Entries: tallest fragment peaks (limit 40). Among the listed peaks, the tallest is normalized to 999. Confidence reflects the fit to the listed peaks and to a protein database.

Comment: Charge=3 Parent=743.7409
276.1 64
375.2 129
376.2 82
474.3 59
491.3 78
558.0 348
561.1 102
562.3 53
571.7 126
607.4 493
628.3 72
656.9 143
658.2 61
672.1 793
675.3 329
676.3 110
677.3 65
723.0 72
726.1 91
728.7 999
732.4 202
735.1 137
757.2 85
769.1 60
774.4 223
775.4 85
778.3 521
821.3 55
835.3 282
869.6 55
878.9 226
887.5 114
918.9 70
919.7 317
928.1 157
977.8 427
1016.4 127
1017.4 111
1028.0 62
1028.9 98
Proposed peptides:
1. [TMT6plex]-HLGYLDGEVELVNSVVTR, probability 0.99
Mods: a TMT 6/10/11-plex tag on the N-terminus; Mass error: +0.2 ppm; Protein match: Synaptic vesicle membrane protein VAT-1 homolog (Vat1, Q62465); Species: Mus musculus; Neutral mass: 2228.201 Da; Residues whose order the peaks leave open: H1-V9
Annotation: 276.1 y2+, 375.2 y3+, 474.3 y4+, 558.0 b8++ or y10++, 561.1 y5+, 607.4 b9++, 658.2 y6-NH3+, 672.1 b10++, 675.3 y6+, 676.3 y6+ M+1, 728.7 b11++, 774.4 y7+, 775.4 y7+ M+1, 778.3 b12++, 835.3 b13++, 878.9 b14++, 887.5 y8+, 918.9 b15-H2O++, 928.1 b15++, 977.8 b16++, 1016.4 y9+, 1028.0 b17++

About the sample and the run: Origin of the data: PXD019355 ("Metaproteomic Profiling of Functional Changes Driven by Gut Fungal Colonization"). Sample origin: Mus musculus. Sample conditions: material: jejunal tissue. Protease used: trypsin. Precursors were fragmented using CID; instrument: Orbitrap Fusion Lumos. Fragment tolerance: 0.5 m/z.